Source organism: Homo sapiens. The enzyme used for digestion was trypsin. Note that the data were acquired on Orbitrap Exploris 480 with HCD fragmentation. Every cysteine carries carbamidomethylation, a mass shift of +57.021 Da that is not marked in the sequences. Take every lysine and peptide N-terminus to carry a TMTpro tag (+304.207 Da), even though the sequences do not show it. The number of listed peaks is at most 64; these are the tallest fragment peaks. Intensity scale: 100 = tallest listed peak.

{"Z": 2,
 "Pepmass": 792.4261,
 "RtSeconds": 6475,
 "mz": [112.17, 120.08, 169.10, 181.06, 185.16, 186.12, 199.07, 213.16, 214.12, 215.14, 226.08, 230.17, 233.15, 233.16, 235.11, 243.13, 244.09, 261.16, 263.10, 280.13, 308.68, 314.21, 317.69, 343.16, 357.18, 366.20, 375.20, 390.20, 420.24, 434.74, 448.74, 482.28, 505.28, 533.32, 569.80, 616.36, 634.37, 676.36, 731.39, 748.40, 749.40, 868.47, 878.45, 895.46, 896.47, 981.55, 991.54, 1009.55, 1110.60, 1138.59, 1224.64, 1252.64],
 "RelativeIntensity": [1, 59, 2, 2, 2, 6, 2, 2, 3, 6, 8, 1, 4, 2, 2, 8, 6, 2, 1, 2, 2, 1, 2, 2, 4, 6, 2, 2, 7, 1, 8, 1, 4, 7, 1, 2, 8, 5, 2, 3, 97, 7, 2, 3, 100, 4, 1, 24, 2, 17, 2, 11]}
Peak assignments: 896.47 b(5)+ | 749.40 b(4)+ | 120.08 imm F | 1009.55 b(6)+ | 1138.59 b(7)+ | 1252.64 b(8)+ | 226.08 internal EN-H2O | 634.37 b(3)+ | 243.13 internal LE | 533.32 b(2)+ | 868.47 a(5)+ | 420.24 b(1)+ | 215.14 y(2)-H2O+ | 186.12 internal NV-CO | 244.09 internal EN | 981.55 a(6)+ | 233.15 y(2)+ | 357.18 internal LEN | 214.12 internal NV | 343.16 internal ENV | 233.16 internal FL-CO | 878.45 b(5)-H2O+ | 185.16 internal VL-CO | 261.16 internal FL | 731.39 b(4)-H2O+ | 235.11 internal DF-CO | 616.36 b(3)-H2O+ | 1110.60 a(7)+ | 1224.64 a(8)+ | 390.20 internal FLE | 213.16 internal VL | 314.21 y(3)-H2O+ | 991.54 b(6)-H2O+ | 263.10 internal DF
Sequences that fit:
1. DLTDFLENVLT 0.99
Calculated mass: 1582.8415 Da; Protein's organism: Homo sapiens; Measured neutral mass: 1582.838 Da; Order taken from the database: L10-T11